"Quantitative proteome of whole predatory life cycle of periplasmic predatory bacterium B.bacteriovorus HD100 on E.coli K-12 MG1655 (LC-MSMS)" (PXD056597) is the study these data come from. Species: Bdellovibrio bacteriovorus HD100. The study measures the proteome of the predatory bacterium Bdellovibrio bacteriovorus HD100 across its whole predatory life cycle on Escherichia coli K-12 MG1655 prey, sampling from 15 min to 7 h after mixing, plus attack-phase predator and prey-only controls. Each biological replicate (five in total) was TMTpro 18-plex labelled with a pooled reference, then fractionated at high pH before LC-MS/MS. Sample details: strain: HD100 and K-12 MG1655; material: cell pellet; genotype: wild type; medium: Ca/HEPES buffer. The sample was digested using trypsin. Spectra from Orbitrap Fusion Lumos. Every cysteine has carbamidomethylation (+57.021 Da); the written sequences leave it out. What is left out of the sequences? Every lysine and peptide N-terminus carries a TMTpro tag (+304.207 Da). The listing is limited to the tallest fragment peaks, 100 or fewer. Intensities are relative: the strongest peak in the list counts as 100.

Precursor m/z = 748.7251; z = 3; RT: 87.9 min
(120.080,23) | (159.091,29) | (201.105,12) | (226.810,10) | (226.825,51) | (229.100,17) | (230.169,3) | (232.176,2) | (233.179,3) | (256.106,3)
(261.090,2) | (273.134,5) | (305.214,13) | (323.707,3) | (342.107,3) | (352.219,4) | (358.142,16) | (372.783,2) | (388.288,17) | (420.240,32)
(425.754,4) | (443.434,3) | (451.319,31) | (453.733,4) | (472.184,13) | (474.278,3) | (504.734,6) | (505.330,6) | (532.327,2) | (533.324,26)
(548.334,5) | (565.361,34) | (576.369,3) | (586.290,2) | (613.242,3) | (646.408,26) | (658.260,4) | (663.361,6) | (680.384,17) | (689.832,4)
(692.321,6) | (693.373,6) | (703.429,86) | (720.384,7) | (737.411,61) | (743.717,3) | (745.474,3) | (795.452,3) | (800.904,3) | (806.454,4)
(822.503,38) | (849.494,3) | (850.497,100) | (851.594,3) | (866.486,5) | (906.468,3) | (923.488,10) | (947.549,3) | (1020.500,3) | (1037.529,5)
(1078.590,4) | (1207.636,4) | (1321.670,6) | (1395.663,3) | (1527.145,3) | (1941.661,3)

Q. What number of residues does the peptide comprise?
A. 14 residues long.

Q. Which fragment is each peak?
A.
451.319 → y1
565.361 → y2
680.384 → y3
737.411 → y4
923.488 → y5
1037.529 → y6
420.240 → b1
533.324 → b2
646.408 → b3
703.429 → b4
850.497 → b5
947.549 → b6
1078.590 → b7
1207.636 → b8
1321.670 → b9
548.334 → y2-NH3
663.361 → y3-NH3
720.384 → y4-NH3
906.468 → y5-NH3
453.733 → y5-NH3 2+
1020.500 → y6-NH3
505.330 → a2
822.503 → a5
201.105 → internal PM-CO
229.100 → internal PM
261.090 → internal ME
358.142 → internal PME
472.184 → internal PMEN
658.260 → internal PMENW
120.080 → F immonium
159.091 → W immonium
305.214 → cleaved tag

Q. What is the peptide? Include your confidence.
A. DILGFPMENWGDNK
Certainty: 0.99